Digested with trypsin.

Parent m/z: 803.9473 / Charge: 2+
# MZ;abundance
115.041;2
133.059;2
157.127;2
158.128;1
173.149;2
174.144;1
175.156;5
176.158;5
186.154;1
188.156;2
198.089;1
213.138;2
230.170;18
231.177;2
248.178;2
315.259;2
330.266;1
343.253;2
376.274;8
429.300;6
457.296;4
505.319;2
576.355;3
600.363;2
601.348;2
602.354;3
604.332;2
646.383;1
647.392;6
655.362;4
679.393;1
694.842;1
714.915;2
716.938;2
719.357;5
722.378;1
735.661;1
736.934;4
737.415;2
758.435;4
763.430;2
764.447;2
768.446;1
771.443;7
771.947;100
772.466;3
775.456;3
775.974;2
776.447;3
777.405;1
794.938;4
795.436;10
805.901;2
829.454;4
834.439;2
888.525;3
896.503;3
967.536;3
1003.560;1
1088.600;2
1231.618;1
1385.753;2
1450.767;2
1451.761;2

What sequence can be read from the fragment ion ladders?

Precursor m/z 803.9473 at 2+ works out to 1605.880 Da neutral mass.

y ions: C-terminus first, starting mass water plus a proton (19.018):
y1 376.274: +357.256 = K(+229.16)
y2 505.319: +129.045 = E
y3 576.355: +71.036 = A
y4 647.392: +71.037 = A
y5 775.456: +128.064 = Q
y6 888.525: +113.069 = L/I
y7 1003.560: +115.035 = D
Taking the last y ion from MH+ leaves 603.33 = a gap, left open

We read the b series from the N-terminus, starting from a proton (1.007):
b1 343.253: +342.246 = L/I with the terminal +229.16
b2 457.296: +114.043 = N
b3 604.332: +147.036 = M(+15.99)
b4 719.357: +115.025 = D
b? 1231.618: +512.261 = a gap, left open
The last b ion falls 357.26 short of MH+ minus water, which corresponds to K(+229.16)

Sequence matched: (tmt)-LNM(ox)DLQAAEK(tmt) (theoretical mass 1605.880 Da). Caveat: nothing in these steps tells L from I.

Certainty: almost certain
Peak annotations:
precursor-CH4SO++: 771.947
whole tag: 230.170
precursor-NH3++: 795.436
y(1): 376.274
y(4): 647.392
a(2): 429.300
b(4): 719.357
b(4)-CH4SO: 655.362
b(2): 457.296
precursor-H2O++: 794.938
y(6): 888.525
y(5): 775.456
b(7)-CH4SO: 967.536
y(3): 576.355
b(6)-CH4SO: 896.503
y(2): 505.319
a(1): 315.259
b(3): 604.332
b(1): 343.253
y(7): 1003.560
b(9): 1231.618
b(5)-CH4SO: 768.446